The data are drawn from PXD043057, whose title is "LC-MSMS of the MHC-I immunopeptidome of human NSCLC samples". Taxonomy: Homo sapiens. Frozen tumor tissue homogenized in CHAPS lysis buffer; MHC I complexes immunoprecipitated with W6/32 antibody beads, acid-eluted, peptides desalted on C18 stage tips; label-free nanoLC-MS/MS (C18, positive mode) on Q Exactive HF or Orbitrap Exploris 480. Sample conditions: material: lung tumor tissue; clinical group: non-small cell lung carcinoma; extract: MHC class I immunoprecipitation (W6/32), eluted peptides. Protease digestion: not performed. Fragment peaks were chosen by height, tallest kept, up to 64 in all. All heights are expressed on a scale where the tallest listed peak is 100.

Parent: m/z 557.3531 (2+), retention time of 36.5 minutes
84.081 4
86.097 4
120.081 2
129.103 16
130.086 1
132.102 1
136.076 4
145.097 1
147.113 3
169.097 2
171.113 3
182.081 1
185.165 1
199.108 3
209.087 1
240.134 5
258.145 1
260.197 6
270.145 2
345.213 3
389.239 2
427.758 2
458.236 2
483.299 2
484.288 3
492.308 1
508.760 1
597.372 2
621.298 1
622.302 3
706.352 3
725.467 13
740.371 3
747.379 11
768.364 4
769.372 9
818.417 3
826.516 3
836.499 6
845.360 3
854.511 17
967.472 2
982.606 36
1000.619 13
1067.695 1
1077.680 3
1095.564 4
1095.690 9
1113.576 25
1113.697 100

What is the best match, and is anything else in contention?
{"IVRDIKEKL": "99%"}

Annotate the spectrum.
{"y1 +L": 132.102, "y2 +K": 260.197, "y3 +E": 389.239, "y8": 1000.619, "b4": 484.288, "b5 +I": 597.372, "b6 +K": 725.467, "b7 +E": 854.511, "b7 2+": 427.758, "b8 +K": 982.606, "b7-H2O": 836.499, "a2": 185.165, "a7": 826.516, "parent": 1113.697, "immonium K-NH3": 84.081, "immonium L/I": 86.097}

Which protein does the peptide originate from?
Actin, cytoplasmic 2 (ACTG1, P63261), residues 208 to 216; the same sequence is also encoded elsewhere (other genes: 10).